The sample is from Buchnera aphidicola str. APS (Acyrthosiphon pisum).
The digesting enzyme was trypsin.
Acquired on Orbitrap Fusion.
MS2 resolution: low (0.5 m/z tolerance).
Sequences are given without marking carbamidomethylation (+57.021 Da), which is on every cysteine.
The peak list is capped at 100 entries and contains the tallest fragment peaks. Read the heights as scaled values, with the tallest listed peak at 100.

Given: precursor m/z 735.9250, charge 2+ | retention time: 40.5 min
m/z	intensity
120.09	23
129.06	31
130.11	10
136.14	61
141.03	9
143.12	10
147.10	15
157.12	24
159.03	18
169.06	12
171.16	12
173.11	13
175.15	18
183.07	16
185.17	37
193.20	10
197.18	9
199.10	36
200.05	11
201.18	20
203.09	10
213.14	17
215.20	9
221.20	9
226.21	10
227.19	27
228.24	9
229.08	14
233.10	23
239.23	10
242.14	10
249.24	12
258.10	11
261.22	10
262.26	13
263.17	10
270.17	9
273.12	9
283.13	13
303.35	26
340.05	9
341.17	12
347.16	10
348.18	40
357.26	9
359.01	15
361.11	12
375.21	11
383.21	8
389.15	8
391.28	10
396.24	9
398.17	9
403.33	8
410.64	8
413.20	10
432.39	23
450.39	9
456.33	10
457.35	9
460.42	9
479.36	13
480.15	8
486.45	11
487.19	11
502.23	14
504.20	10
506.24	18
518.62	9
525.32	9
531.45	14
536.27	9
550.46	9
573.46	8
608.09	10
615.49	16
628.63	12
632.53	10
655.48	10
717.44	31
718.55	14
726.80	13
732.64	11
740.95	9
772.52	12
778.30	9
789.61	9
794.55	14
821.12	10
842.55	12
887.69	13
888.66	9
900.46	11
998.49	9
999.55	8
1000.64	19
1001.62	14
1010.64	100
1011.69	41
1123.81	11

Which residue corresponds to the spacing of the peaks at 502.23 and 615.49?
The spacing of 113.26 matches leucine or isoleucine (L/I), whose residue mass is 113.08.

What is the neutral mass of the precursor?
Using (m/z − 1.00728) × 2, the mass is 1469.835 Da.

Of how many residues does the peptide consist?
A total of 13 residues.

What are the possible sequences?
ALYLPANLIQAQR
Confidence: almost certain

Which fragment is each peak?
175.15 → y1
303.35 → y2
502.23 → y4
615.49 → y5
842.55 → y7
1010.64 → y9
1123.81 → y10
185.17 → b2
348.18 → b3
357.26 → y3-NH3
157.12 → y1-H2O or a2
136.14 → imm. Y
1011.69 → y9 isotope

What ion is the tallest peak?
m/z 1010.64 is y9: the last 9 residues (PANLIQAQR), charge 1+.

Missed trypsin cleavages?
Count: 0.

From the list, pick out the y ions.
y1, y2, y4, y5, y7, y9 and y10.

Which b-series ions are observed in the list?
b2 and b3.